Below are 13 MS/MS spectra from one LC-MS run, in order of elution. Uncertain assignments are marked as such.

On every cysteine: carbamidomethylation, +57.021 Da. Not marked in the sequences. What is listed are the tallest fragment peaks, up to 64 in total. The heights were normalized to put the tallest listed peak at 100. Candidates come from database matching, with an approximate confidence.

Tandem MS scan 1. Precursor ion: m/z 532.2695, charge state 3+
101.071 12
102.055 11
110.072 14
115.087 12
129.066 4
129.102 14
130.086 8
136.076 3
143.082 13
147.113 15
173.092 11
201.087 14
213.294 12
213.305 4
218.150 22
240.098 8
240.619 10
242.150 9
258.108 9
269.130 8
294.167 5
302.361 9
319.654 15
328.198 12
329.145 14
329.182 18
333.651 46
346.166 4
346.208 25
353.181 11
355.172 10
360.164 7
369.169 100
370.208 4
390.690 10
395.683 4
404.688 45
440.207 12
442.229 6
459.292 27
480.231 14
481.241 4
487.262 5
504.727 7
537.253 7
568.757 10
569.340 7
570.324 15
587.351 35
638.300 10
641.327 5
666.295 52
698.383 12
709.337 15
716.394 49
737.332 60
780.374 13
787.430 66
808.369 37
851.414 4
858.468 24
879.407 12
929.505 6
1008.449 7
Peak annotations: 101.071 = Q immonium, 102.055 = E immonium, 110.072 = H immonium, 115.087 = AA-CO internal, 129.102 = y1-H2O, 130.086 = y1-NH3, 143.082 = AA internal, 147.113 = y1, 173.092 = Q[+0.9840]A-CO internal, 201.087 = Q[+0.9840]A internal, 218.150 = y2, 240.098 = EQ-H2O internal, 240.619 = b4^2+, 242.150 = QI internal, 258.108 = EQ internal, 269.130 = b5^2+, 294.167 = b2, 328.198 = y3-H2O, 329.145 = AEQ internal, 329.182 = y3-NH3, 333.651 = b6^2+, 346.208 = y3, 360.164 = b7-H2O^2+, 369.169 = b7^2+, 370.208 = QIQ internal, 395.683 = b8-H2O^2+, 404.688 = b8^2+, 440.207 = b9^2+, 442.229 = AEQI internal, 459.292 = y4, 480.231 = b4, 504.727 = b10^2+, 537.253 = b5, 568.757 = b11^2+, 570.324 = y5-NH3, 587.351 = y5, 638.300 = a6, 666.295 = b6, 698.383 = y6-H2O, 709.337 = a7, 716.394 = y6, 737.332 = b7, 780.374 = a8, 787.430 = y7, 808.369 = b8, 851.414 = a9, 858.468 = y8, 879.407 = b9, 929.505 = y9, 1008.449 = b10
Candidates, best first:
1. HRADGQ[+0.9840]AAAEQIQAK, near certain
Precursor mass error: +0.5 ppm | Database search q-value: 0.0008 | Precursor neutral mass: 1593.787 Da | Residues the ladder does not order: H1-R2, A3-D4

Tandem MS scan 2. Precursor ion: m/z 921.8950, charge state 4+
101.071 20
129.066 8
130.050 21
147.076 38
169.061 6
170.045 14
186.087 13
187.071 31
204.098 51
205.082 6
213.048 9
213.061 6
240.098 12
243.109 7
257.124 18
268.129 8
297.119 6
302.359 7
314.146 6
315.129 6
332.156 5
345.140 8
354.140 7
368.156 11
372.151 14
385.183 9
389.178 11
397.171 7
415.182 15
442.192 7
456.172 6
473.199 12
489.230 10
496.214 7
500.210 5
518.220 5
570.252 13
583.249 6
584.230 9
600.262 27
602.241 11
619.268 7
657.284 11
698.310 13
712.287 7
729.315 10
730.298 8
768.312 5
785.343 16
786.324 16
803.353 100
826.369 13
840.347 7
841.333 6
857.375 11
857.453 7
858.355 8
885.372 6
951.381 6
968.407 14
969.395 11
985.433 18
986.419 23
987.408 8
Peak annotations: 101.071 = Q immonium, 129.066 = y1-H2O, 130.050 = y1-NH3, 147.076 = y1, 186.087 = y2-H2O, 187.071 = y2-NH3, 204.098 = y2, 243.109 = NQ internal, 257.124 = QQ internal, 314.146 = y3-H2O, 315.129 = y3-NH3, 332.156 = y3, 345.140 = b3, 372.151 = y4-NH3, 385.183 = QQQ internal, 389.178 = y4, 415.182 = PSTE internal, 442.192 = QPTD internal, 456.172 = b4-NH3, 473.199 = b4, 500.210 = y5-H2O, 518.220 = y5, 570.252 = PTDQQ internal, 584.230 = b5-H2O, 600.262 = PSTEGQ internal, 602.241 = b5, 619.268 = y6, 698.310 = PTDQQQ internal, 712.287 = b6-H2O, 730.298 = b6, 785.343 = y8-H2O, 786.324 = y8-NH3, 803.353 = y8, 840.347 = b7-H2O, 841.333 = b7-NH3, 858.355 = b7, 968.407 = b8-H2O, 969.395 = b8-NH3, 986.419 = b8
Candidates, best first:
1. TDQQQ[+0.9840]QQQPTDQQQQGGENTGNNQAQPSTEGQGQ, toss-up
2. TDQQQQQ[+0.9840]QPTDQQQQGGENTGNNQAQPSTEGQGQ, long shot
3. TDQQQQ[+0.9840]QQPTDQQQQGGENTGNNQAQPSTEGQGQ, long shot
4. TDQQQQQQ[+0.9840]PTDQQQQGGENTGNNQAQPSTEGQGQ, long shot
The doubt is over which residue is modified.
Precursor neutral mass: 3683.551 Da

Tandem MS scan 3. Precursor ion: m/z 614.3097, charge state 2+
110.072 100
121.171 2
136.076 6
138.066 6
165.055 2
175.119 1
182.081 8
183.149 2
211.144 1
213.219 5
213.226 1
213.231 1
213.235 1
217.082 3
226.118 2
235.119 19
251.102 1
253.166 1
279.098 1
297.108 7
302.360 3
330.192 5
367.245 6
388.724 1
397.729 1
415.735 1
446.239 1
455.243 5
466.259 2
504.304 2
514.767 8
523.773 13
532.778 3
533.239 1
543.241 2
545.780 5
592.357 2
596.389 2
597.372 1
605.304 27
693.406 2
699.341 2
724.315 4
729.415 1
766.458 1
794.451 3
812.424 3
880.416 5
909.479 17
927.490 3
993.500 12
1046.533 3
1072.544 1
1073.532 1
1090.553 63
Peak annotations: 110.072 = H immonium, 136.076 = Y immonium, 182.081 = y1, 183.149 = PL-CO internal, 211.144 = PL internal, 217.082 = TD internal, 226.118 = PQ internal, 235.119 = b2, 279.098 = y2-H2O, 297.108 = y2, 330.192 = b3-H2O, 367.245 = PLR internal, 415.735 = b7^2+, 466.259 = b8^2+, 504.304 = b4, 514.767 = b9-H2O^2+, 523.773 = b9^2+, 543.241 = PQTTD internal, 545.780 = y9^2+, 592.357 = PLRPQ internal, 605.304 = precursor-H2O^2+, 693.406 = PLRPQT internal, 724.315 = y6, 729.415 = b6, 880.416 = y7, 993.500 = y8, 1046.533 = b9, 1072.544 = y9-H2O, 1073.532 = y9-NH3, 1090.553 = y9
Candidates, best first:
1. HPLRPQTTDY, near certain
Precursor mass error: +0.4 ppm | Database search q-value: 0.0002 | Protein: Acetyl-coenzyme A carboxylase carboxyl transferase subunit alpha (accA, Q5ZXE6) | Protein's organism: Legionella pneumophila | Precursor neutral mass: 1226.605 Da | Peptide ends: one end was not made by the enzyme | Residues the ladder does not order: P5-Q6

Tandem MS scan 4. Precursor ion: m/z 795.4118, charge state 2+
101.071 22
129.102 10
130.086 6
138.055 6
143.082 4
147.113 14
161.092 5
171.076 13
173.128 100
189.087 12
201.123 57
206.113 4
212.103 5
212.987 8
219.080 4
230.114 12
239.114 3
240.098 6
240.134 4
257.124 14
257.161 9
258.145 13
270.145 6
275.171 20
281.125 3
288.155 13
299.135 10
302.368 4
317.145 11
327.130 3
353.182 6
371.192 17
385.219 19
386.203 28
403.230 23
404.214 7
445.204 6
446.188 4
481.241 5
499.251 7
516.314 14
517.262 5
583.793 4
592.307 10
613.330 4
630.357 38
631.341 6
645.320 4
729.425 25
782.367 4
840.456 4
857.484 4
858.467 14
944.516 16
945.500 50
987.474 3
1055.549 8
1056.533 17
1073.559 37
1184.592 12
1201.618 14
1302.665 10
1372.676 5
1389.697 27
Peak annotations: 101.071 = Q immonium, 129.102 = y1-H2O, 130.086 = y1-NH3, 147.113 = y1, 161.092 = ST-CO internal, 171.076 = ST-H2O internal, 173.128 = a2, 189.087 = ST internal, 201.123 = b2, 212.103 = TQ-H2O internal, 230.114 = TQ internal, 257.124 = QQ internal, 257.161 = y2-H2O, 258.145 = y2-NH3, 270.145 = b3-H2O, 275.171 = y2, 288.155 = b3, 299.135 = STQ-H2O internal, 317.145 = STQ internal, 371.192 = b4-H2O, 385.219 = y3-H2O, 386.203 = y3-NH3, 403.230 = y3, 445.204 = STQQ internal, 499.251 = b5-H2O, 516.314 = y4, 517.262 = b5, 592.307 = y10-H2O^2+, 613.330 = y5-NH3, 630.357 = y5, 645.320 = b6, 729.425 = y6, 858.467 = y7, 945.500 = y8, 1055.549 = y9-H2O, 1056.533 = y9-NH3, 1073.559 = y9, 1184.592 = y10-NH3, 1201.618 = y10, 1302.665 = y11, 1372.676 = y12-NH3, 1389.697 = y12
Candidates, best first:
1. TVSTQQSQ[+0.9840]VNIQQK, very likely
Precursor mass error: +2.1 ppm | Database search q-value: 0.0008 | Protein: Flagellar P-ring protein (flgI, Q5ZW64) | Protein's organism: Legionella pneumophila | Precursor neutral mass: 1588.809 Da | Residues the ladder does not order: T1-V2

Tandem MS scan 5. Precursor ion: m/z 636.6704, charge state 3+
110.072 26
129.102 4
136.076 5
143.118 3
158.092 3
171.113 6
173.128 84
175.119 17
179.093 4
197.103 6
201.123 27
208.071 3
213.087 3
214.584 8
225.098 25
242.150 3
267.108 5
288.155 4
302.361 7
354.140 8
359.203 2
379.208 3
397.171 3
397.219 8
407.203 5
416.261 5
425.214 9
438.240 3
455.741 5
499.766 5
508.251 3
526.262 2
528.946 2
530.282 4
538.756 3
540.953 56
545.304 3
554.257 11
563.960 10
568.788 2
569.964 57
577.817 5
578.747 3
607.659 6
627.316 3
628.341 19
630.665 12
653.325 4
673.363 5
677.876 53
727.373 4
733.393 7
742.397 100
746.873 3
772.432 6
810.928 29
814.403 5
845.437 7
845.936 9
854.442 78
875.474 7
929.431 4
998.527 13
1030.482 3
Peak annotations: 110.072 = H immonium, 158.092 = y1-NH3, 173.128 = a2, 175.119 = y1, 197.103 = SH-CO internal, 201.123 = b2, 225.098 = SH internal, 242.150 = QI internal, 267.108 = HE internal, 288.155 = b3, 354.140 = SHE internal, 397.219 = a4, 407.203 = b4-H2O, 416.261 = y3, 425.214 = b4, 455.741 = b8^2+, 499.766 = y8^2+, 526.262 = a5, 540.953 = y13^3+, 545.304 = y4, 554.257 = b5, 568.788 = b10^2+, 569.964 = y14^3+, 577.817 = y9^2+, 607.659 = y15^3+, 628.341 = y10^2+, 630.665 = precursor-H2O^3+, 653.325 = b6, 673.363 = y5, 677.876 = y11^2+, 733.393 = y12-H2O^2+, 742.397 = y12^2+, 746.873 = b13^2+, 772.432 = y6, 810.928 = y13^2+, 845.437 = y14-H2O^2+, 845.936 = y14-NH3^2+, 854.442 = y14^2+, 998.527 = y8
Candidates, best first:
1. SLSHEVTRPEVQEQIR, near certain
Precursor mass error: +1.7 ppm | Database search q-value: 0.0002 | Protein: LysM peptidoglycan-binding domain-containing protein (JBJ86_02200, A0AAN5PEJ2) | Protein's organism: Legionella pneumophila | Precursor neutral mass: 1906.989 Da | Peptide ends: one end was not made by the enzyme | Residues the ladder does not order: P9-E10, Q14-I15

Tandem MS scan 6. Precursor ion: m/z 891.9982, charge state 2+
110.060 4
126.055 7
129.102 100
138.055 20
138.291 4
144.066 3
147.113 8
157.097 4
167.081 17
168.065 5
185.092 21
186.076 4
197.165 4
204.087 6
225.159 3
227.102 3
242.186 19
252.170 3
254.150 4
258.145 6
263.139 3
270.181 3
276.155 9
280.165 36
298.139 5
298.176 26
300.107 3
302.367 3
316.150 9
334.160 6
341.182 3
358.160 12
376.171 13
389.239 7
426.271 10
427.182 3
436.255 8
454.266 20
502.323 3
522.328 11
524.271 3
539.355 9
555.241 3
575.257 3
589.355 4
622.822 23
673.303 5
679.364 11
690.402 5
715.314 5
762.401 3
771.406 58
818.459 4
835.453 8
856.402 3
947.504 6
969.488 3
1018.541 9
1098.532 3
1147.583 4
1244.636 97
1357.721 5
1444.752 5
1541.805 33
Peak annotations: 129.102 = y1-H2O, 147.113 = y1, 225.159 = b2-NH3, 242.186 = b2, 258.145 = y2-H2O, 276.155 = y2, 298.139 = SVE-H2O internal, 316.150 = SVE internal, 389.239 = y3, 426.271 = a4, 436.255 = b4-H2O, 454.266 = b4, 524.271 = b5-NH3, 762.401 = y14-H2O^2+, 771.406 = y14^2+, 1444.752 = y13, 1541.805 = y14
Candidates, best first:
1. KLPDSVELAIEAQLEK, very likely
Precursor mass error: +2.4 ppm | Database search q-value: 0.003 | Protein: Phosphoglucosamine mutase (glmM, Q5ZRT4) | Protein's organism: Legionella pneumophila | Precursor neutral mass: 1781.982 Da | Peptide ends: one end was not made by the enzyme | Residues the ladder does not order: K1-L2, S5-Q13

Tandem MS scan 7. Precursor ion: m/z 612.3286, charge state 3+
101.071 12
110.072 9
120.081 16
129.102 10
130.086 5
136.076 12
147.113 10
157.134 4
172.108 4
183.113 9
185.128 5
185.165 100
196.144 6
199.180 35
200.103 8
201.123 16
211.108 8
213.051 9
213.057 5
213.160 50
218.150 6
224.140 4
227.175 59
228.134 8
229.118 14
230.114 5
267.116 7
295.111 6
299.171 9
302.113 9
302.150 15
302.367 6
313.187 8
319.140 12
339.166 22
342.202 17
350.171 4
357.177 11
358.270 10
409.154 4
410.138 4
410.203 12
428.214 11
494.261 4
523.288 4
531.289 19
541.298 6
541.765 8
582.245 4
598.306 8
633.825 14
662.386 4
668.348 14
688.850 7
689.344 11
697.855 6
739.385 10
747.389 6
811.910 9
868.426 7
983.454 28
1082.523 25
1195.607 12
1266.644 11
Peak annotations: 101.071 = Q immonium, 110.072 = H immonium, 129.102 = y1-H2O, 130.086 = y1-NH3, 147.113 = y1, 157.134 = AL-CO internal, 172.108 = QA-CO internal, 185.128 = AL internal, 185.165 = a2, 200.103 = QA internal, 201.123 = y2-NH3, 211.108 = VE-H2O internal, 213.160 = b2, 218.150 = y2, 228.134 = VQ internal, 229.118 = VE internal, 299.171 = VQA internal, 313.187 = QAL internal, 339.166 = EVQ-H2O internal, 342.202 = b3, 357.177 = EVQ internal, 428.214 = EVQA internal, 531.289 = y5, 541.765 = y10^2+, 598.306 = y11^2+, 633.825 = y12^2+, 668.348 = y6, 688.850 = y13-H2O^2+, 689.344 = y13-NH3^2+, 697.855 = y13^2+, 739.385 = y7, 747.389 = y14^2+, 811.910 = y15^2+, 868.426 = y8, 983.454 = y9, 1082.523 = y10, 1195.607 = y11, 1266.644 = y12
Candidates, best first:
1. LVEVQALVDEAHGQQAK, near certain
Precursor mass error: +3.0 ppm | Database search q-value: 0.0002 | Precursor neutral mass: 1833.964 Da | Peptide ends: one end was not made by the enzyme | Residues the ladder does not order: L1-V2, G13-Q15

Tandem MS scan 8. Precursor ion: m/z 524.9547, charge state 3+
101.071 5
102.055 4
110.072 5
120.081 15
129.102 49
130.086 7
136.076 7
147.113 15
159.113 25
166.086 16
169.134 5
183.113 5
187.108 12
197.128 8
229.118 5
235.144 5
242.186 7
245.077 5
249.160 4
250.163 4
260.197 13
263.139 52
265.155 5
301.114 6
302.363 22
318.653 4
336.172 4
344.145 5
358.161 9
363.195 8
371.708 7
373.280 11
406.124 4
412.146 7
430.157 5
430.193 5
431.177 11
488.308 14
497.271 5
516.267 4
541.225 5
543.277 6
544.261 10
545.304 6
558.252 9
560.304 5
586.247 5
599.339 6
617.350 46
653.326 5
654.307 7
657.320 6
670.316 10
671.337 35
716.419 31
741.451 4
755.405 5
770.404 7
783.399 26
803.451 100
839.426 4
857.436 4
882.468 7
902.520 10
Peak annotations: 101.071 = Q immonium, 102.055 = E immonium, 129.102 = y1-H2O, 130.086 = y1-NH3, 147.113 = y1, 159.113 = VS-CO internal, 187.108 = VS internal, 229.118 = VE internal, 242.186 = b2, 245.077 = ED internal, 260.197 = y2, 263.139 = b5-H2O^2+, 301.114 = GDQ internal, 336.172 = b6^2+, 344.145 = VED internal, 358.161 = EDL internal, 373.280 = y3, 430.157 = EGDQ internal, 430.193 = KEGD internal, 431.177 = SVED internal, 488.308 = y4, 543.277 = b5, 599.339 = y5-H2O, 617.350 = y5, 653.326 = b6-H2O, 654.307 = b6-NH3, 671.337 = b6, 716.419 = y6, 770.404 = b7, 803.451 = y7, 839.426 = b8-H2O, 857.436 = b8, 902.520 = y8
Candidates, best first:
1. IKEGDQVSVEDLLK, near certain
Precursor mass error: +1.0 ppm | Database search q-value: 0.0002 | Precursor neutral mass: 1571.842 Da | Peptide ends: one end was not made by the enzyme | Residues the ladder does not order: I1-K2, E3-D5

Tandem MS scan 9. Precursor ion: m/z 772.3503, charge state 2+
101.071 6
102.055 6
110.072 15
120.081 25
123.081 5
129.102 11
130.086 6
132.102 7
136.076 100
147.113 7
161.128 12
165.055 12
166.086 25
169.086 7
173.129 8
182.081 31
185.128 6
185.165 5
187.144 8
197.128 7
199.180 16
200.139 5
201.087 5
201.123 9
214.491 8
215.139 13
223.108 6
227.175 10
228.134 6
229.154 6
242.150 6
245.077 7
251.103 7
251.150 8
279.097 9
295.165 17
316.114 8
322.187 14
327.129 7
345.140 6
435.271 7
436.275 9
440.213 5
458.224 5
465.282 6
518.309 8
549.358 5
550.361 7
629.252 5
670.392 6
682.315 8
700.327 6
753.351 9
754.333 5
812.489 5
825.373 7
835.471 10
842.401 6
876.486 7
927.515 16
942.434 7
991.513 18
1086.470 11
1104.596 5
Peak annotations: 101.071 = Q immonium, 102.055 = a1, 136.076 = Y immonium, 182.081 = y1, 295.165 = y2, 316.114 = AED internal, 327.129 = b3-H2O, 345.140 = b3, 440.213 = b4-H2O, 458.224 = b4, 682.315 = b6-H2O, 700.327 = b6, 753.351 = b7-H2O, 754.333 = b7-NH3, 825.373 = b8-NH3, 842.401 = b8, 1086.470 = b10
Candidates, best first:
1. ETNLNQAAEDYLY, near certain
Precursor mass error: +1.4 ppm | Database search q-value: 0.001 | Protein: Dihydroorotate dehydrogenase (quinone) (pyrD, Q5ZUH7) | Protein's organism: Legionella pneumophila | Precursor neutral mass: 1542.686 Da | Peptide ends: one end was not made by the enzyme | Residues the ladder does not order: E1-N3, N5-Q6, E9-D10

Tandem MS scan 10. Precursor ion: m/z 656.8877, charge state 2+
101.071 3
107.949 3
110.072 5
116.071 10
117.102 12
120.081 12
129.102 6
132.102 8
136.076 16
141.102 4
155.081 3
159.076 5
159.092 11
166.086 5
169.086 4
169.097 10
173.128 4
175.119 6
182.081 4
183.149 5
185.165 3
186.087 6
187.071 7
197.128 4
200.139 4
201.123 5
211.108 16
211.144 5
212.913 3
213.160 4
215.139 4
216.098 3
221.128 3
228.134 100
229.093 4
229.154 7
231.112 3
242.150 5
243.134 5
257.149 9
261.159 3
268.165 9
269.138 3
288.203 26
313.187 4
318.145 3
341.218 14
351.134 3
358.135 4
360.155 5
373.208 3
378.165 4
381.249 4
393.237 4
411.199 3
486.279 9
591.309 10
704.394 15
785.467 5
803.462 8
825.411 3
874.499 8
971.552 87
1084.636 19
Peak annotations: 101.071 = Q immonium, 141.102 = PA-CO internal, 169.097 = PA internal, 173.128 = IS-CO internal, 175.119 = y1, 183.149 = LP-CO internal, 185.165 = VI-CO internal, 200.139 = a2, 201.123 = IS internal, 211.108 = b2-NH3, 211.144 = LP internal, 213.160 = VI internal, 228.134 = b2, 242.150 = QL internal, 268.165 = PAV internal, 288.203 = y2, 341.218 = b3, 381.249 = LPAV internal, 486.279 = y9^2+, 591.309 = y5, 704.394 = y6, 803.462 = y7, 874.499 = y8, 971.552 = y9, 1084.636 = y10
Candidates, best first:
1. VQLPAVISTDLR selected as M+1, near certain
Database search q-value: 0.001 | Precursor neutral mass: 1311.761 Da (M+1 peak) | Residues the ladder does not order: V1-Q2, S8-D10

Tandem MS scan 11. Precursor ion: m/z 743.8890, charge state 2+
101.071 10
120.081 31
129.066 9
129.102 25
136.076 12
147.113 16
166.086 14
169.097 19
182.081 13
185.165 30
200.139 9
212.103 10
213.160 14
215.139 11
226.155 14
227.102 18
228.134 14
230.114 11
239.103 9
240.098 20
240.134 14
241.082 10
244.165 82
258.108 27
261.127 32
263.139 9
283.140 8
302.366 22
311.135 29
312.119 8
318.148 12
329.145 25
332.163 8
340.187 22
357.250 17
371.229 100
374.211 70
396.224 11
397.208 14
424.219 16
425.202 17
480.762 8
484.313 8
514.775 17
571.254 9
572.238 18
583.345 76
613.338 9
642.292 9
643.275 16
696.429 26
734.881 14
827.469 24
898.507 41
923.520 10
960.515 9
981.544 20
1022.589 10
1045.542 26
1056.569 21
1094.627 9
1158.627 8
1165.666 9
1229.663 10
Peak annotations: 101.071 = a1, 129.102 = y1-H2O, 147.113 = y1, 226.155 = y2-H2O, 227.102 = PE internal, 230.114 = a2, 240.098 = b2-H2O, 241.082 = b2-NH3, 244.165 = y2, 258.108 = b2, 261.127 = LM[+15.9949] internal, 311.135 = b3-H2O, 312.119 = b3-NH3, 329.145 = b3, 332.163 = ALM[+15.9949] internal, 340.187 = LPE internal, 357.250 = y3, 424.219 = b4-H2O, 425.202 = b4-NH3, 571.254 = b5-H2O, 572.238 = b5-NH3, 583.345 = y5, 642.292 = b6-H2O, 643.275 = b6-NH3, 696.429 = y6, 734.881 = precursor-H2O^2+, 827.469 = y7, 898.507 = y8, 981.544 = y9-CH4SO, 1045.542 = y9, 1094.627 = y10-CH4SO, 1158.627 = y10, 1165.666 = y11-CH4SO, 1229.663 = y11
Candidates, best first:
1. QQ[+0.9840]ALM[+15.9949]AMLPELPK, near certain
Precursor mass error: +4.3 ppm | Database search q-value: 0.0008 | Precursor neutral mass: 1485.763 Da | Residues the ladder does not order: Q1-Q2, P9-E10

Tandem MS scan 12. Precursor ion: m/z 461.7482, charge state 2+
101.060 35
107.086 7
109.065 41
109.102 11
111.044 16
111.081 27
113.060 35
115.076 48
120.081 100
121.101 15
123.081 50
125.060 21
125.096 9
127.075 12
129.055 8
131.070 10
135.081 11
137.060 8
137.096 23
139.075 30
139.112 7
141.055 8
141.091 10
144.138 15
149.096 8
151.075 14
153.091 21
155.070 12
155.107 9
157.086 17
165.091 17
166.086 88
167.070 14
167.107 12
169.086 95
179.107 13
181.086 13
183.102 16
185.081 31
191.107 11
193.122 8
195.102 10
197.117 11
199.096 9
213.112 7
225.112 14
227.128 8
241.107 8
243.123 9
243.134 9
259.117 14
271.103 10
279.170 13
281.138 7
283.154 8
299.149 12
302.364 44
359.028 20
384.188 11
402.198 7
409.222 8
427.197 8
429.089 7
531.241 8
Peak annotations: 120.081 = F immonium, 166.086 = y1, 279.170 = y2, 384.188 = b4-H2O, 402.198 = b4
Candidates, best first:
1. INSSLELF, toss-up
Precursor neutral mass: 921.482 Da

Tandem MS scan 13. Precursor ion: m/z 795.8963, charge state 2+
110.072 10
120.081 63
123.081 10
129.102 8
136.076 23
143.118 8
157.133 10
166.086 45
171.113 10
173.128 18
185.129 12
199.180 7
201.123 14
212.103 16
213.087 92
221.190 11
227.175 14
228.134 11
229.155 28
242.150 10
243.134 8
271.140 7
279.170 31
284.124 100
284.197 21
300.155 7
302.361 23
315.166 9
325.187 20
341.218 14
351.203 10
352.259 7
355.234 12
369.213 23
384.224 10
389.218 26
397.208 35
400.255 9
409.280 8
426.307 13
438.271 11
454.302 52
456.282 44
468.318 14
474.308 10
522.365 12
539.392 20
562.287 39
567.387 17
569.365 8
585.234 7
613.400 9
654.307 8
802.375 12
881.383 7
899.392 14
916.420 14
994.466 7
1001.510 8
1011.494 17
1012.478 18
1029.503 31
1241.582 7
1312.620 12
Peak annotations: 120.081 = F immonium, 166.086 = y1, 173.128 = a2, 201.123 = b2, 228.134 = LGG internal, 279.170 = y2, 284.124 = PDA internal, 300.155 = GIE internal, 315.166 = b4, 325.187 = GGLP internal, 341.218 = LGGI internal, 397.208 = LPDA internal, 562.287 = y5, 654.307 = b7-NH3, 802.375 = b8, 899.392 = b10-NH3, 916.420 = b10, 1001.510 = a11, 1011.494 = b11-H2O, 1012.478 = b11-NH3, 1029.503 = b11, 1241.582 = b13, 1312.620 = b14
Candidates, best first:
1. SLGGIENMGGLPDALF, near certain
Precursor mass error: +1.3 ppm | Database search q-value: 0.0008 | Protein: Small ribosomal subunit protein uS2 (rpsB, Q5ZUS8) | Protein's organism: Legionella pneumophila | Precursor neutral mass: 1589.778 Da | Peptide ends: one end was not made by the enzyme | Residues the ladder does not order: S1-L2, I5-M8, P12-D13

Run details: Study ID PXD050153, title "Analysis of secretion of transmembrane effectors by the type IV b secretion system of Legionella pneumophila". Sample source (organism): Legionella pneumophila. The study asks how transmembrane-domain effectors of Legionella pneumophila are secreted by the type IVb (Dot/Icm) secretion system. Bacterial crude membranes were separated on a sucrose density gradient into 12 fractions, and fractions were analysed by in-gel digestion and LC-MS/MS to profile effector localisation. Some inner membrane samples were urea-extracted before analysis. Proteins were proteolysed with trypsin. Instrument: Q Exactive (fragmentation by HCD).